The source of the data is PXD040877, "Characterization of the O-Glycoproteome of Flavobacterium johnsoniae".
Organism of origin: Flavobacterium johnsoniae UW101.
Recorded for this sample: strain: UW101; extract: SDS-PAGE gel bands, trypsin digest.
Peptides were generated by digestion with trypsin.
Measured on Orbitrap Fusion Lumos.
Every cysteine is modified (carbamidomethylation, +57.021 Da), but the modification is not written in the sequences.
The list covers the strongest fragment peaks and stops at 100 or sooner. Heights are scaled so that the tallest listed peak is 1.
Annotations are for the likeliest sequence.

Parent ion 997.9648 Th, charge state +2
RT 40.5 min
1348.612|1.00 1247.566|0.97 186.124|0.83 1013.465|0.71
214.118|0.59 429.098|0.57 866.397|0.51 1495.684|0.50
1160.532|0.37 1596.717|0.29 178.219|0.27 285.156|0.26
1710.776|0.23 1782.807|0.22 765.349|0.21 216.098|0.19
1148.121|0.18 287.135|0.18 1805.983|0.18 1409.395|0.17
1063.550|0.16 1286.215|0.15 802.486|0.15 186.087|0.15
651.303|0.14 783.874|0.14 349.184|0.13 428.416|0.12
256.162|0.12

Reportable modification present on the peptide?
No, there is none to report.

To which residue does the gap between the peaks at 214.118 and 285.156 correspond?
Observed 71.038, residue mass 71.037, matched to alanine (A).

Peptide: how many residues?
18 amino acid residues.

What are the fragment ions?
1348.612 is y12; 1247.566 is y11; 186.124 is a2; 1013.465 is y9; 214.118 is b2; 866.397 is y8; 1495.684 is y13; 1160.532 is y10; 1596.717 is y14; 285.156 is b3; 1710.776 is y15; 765.349 is y7; 216.098 is int NT; 287.135 is int ANT; 186.087 is int AN; 651.303 is y6; 349.184 is y3

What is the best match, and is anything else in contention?
NVANTFTSFFTNSNTSSR
Confidence: 99%

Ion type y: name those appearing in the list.
y3, y6, y7, y8, y9, y10, y11, y12, y13, y14 and y15.

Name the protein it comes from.
Uncharacterized protein (Fjoh_2051, A5FI91), residues 102 to 119.

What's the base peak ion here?
Assignment for m/z 1348.612: y12, i.e. the last 12 residues (TSFFTNSNTSSR), charge 1+.